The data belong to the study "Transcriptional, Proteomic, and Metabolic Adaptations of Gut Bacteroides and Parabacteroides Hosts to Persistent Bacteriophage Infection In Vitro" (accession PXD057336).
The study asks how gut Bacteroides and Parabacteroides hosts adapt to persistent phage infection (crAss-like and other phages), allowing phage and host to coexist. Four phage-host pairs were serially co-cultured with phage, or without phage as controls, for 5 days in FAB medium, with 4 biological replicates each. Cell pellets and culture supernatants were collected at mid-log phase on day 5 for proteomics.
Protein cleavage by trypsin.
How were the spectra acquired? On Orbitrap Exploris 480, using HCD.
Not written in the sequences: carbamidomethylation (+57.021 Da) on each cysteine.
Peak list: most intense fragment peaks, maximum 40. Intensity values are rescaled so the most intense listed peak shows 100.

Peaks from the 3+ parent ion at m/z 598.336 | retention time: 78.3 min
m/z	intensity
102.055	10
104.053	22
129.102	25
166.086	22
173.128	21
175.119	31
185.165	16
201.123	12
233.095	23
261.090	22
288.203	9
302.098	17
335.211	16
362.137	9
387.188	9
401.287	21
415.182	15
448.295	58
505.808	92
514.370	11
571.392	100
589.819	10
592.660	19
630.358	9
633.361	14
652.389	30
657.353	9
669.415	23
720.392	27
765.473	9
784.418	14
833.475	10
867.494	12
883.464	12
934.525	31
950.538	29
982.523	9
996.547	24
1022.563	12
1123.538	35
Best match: KLLDQGEAGD[-18.0106]NVGLLLR (speculative, 35%); or something else (fair, 65%)
Peaks accounted for: E immonium at 102.055; y1 at 175.119; y2 at 288.203; y3 at 401.287; y4 at 514.370; y5 at 571.392; precursor-NH3+++ at 592.660; b7 at 784.418; b11 at 1123.538